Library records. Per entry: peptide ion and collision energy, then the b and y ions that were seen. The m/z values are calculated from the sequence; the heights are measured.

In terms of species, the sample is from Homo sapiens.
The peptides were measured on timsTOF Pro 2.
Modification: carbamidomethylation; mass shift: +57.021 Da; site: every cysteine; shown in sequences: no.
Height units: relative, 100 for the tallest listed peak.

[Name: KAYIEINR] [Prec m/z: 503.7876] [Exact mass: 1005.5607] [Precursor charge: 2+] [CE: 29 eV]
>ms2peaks
200.139; 3.2 (b2+)
289.162; 5.5 (y2+)
363.203; 6.1 (b3+)
402.246; 8.2 (y3+)
476.287; 2.3 (b4+)
605.329; 5.5 (b5+)
644.373; 38.9 (y5+)
718.413; 4.3 (b6+)
807.436; 100.0 (y6+)
832.456; 1.8 (b7+)
878.473; 74.6 (y7+)
$$$$

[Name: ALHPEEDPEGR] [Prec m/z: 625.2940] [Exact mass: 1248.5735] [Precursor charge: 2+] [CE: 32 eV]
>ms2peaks
232.140; 21.9 (y2+)
322.187; 63.5 (b3+)
458.236; 100.0 (y4+)
573.263; 17.0 (y5+)
677.325; 23.1 (b6+)
702.305; 10.6 (y6+)
792.352; 21.3 (b7+)
831.348; 6.1 (y7+)
928.401; 69.9 (y8+)
1018.448; 15.8 (b9+)
1065.460; 10.6 (y9+)
1075.469; 28.0 (b10+)
1178.544; 3.3 (y10+)
$$$$

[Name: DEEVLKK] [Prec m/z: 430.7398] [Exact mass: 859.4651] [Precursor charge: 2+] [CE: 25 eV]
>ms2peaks
245.077; 29.3 (b2+)
275.208; 29.0 (y2+)
374.119; 29.6 (b3+)
388.292; 15.5 (y3+)
473.188; 26.3 (b4+)
487.360; 48.7 (y4+)
586.272; 16.4 (b5+)
616.403; 100.0 (y5+)
714.367; 22.0 (b6+)
745.445; 13.5 (y6+)
$$$$

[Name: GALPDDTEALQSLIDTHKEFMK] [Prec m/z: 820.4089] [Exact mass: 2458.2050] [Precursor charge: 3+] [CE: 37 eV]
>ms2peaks
242.150; 25.0 (b3+)
278.153; 19.5 (y2+)
425.222; 17.9 (y3+)
454.230; 19.2 (b5+)
554.264; 21.1 (y4+)
631.334; 8.8 (y10++)
670.304; 6.8 (b7+)
674.850; 22.7 (y11++)
682.359; 26.3 (y5+)
738.879; 7.1 (y12++)
795.421; 35.1 (y13++)
819.418; 28.2 (y6+)
830.940; 25.7 (y14++)
870.384; 18.5 (b9+)
895.461; 24.4 (y15++)
945.985; 20.1 (y16++)
1003.499; 27.3 (y17++)
1035.493; 3.2 (y8+)
1061.012; 15.9 (y18++)
1109.538; 100.0 (y19++)
1111.527; 3.6 (b11+)
1148.577; 18.5 (y9+)
1311.643; 8.4 (b13+)
1476.752; 11.0 (y12+)
$$$$

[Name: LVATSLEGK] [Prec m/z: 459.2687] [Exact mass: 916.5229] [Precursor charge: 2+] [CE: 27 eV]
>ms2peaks
204.134; 7.9 (y2+)
213.160; 15.4 (b2+)
333.177; 8.8 (y3+)
446.261; 12.6 (y4+)
472.277; 6.3 (b5+)
533.293; 28.3 (y5+)
585.361; 12.3 (b6+)
634.341; 37.8 (y6+)
705.378; 100.0 (y7+)
771.425; 3.3 (b8+)
804.446; 23.1 (y8+)
$$$$

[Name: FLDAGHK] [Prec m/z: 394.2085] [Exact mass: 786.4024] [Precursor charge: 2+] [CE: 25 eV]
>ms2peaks
261.160; 3.6 (b2+)
284.172; 6.7 (y2+)
341.193; 6.2 (y3+)
376.187; 1.7 (b3+)
412.230; 20.3 (y4+)
447.224; 2.1 (b4+)
504.245; 0.3 (b5+)
527.257; 100.0 (y5+)
640.341; 52.1 (y6+)
641.304; 1.2 (b6+)
$$$$

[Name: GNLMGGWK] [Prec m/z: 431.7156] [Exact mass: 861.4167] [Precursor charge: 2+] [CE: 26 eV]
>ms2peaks
285.156; 38.0 (b3+)
333.192; 36.7 (y2+)
390.214; 26.8 (y3+)
447.235; 80.5 (y4+)
578.276; 100.0 (y5+)
691.360; 52.2 (y6+)
805.403; 12.2 (y7+)
$$$$

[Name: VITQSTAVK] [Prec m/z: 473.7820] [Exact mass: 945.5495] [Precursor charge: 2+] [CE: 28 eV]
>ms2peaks
213.160; 37.1 (b2+)
246.181; 14.9 (y2+)
442.266; 31.1 (b4+)
505.298; 26.3 (y5+)
633.357; 20.6 (y6+)
701.383; 13.6 (b7+)
734.404; 100.0 (y7+)
847.488; 3.2 (y8+)
$$$$

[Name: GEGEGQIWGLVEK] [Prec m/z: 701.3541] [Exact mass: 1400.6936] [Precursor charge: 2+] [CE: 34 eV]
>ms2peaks
244.093; 7.7 (b3+)
276.155; 19.5 (y2+)
373.135; 8.5 (b4+)
375.224; 16.5 (y3+)
430.157; 3.4 (b5+)
488.308; 9.1 (y4+)
545.329; 67.0 (y5+)
558.215; 11.0 (b6+)
671.299; 26.7 (b7+)
731.409; 100.0 (y6+)
844.493; 37.7 (y7+)
857.379; 11.0 (b8+)
914.400; 13.1 (b9+)
972.551; 18.3 (y8+)
1027.484; 6.1 (b10+)
1029.573; 49.3 (y9+)
1126.553; 6.8 (b11+)
1158.615; 12.5 (y10+)
1215.637; 5.3 (y11+)
1255.595; 6.0 (b12+)
$$$$

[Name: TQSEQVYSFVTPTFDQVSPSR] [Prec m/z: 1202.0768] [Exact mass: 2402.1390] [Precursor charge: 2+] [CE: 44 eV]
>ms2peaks
446.236; 60.6 (y4+)
673.315; 86.9 (b6+)
788.390; 67.2 (y7+)
836.378; 60.6 (b7+)
1070.479; 63.9 (b9+)
1133.559; 50.8 (y10+)
1169.547; 34.4 (b10+)
1234.606; 67.2 (y11+)
1270.595; 100.0 (b11+)
1333.675; 16.4 (y12+)
1567.775; 16.4 (y14+)
$$$$

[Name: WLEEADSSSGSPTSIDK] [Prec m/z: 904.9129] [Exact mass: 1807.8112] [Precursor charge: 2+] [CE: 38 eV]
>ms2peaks
262.140; 40.2 (y2+)
300.171; 100.0 (b2+)
429.213; 63.0 (b3+)
462.256; 48.9 (y4+)
558.256; 32.6 (b4+)
563.304; 59.8 (y5+)
629.293; 87.0 (b5+)
660.356; 55.4 (y6+)
744.320; 57.6 (b6+)
747.388; 47.8 (y7+)
804.410; 27.2 (y8+)
831.352; 54.3 (b7+)
891.442; 68.5 (y9+)
918.384; 57.6 (b8+)
978.474; 54.3 (y10+)
1005.416; 44.6 (b9+)
1062.438; 12.0 (b10+)
1065.506; 44.6 (y11+)
1149.469; 60.9 (b11+)
1180.533; 62.0 (y12+)
1251.570; 27.2 (y13+)
1347.570; 23.9 (b13+)
1380.613; 10.9 (y14+)
1434.602; 25.0 (b14+)
1509.655; 56.5 (y15+)
$$$$

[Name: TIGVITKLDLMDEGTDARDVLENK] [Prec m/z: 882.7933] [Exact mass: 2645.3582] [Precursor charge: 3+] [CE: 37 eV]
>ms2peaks
472.762; 55.2 (y8++)
484.313; 100.0 (b5+)
530.275; 52.1 (y9++)
602.351; 56.2 (y5+)
673.831; 58.3 (y12++)
713.456; 37.5 (b7+)
826.540; 45.8 (b8+)
853.407; 58.3 (y15++)
941.567; 33.3 (b9+)
967.462; 91.7 (y17++)
1031.510; 74.0 (y18++)
1054.651; 50.0 (b10+)
1059.543; 14.6 (y9+)
1129.091; 50.0 (b21++)
1138.576; 50.0 (y20++)
1193.612; 49.0 (b22++)
1216.620; 49.0 (y22++)
$$$$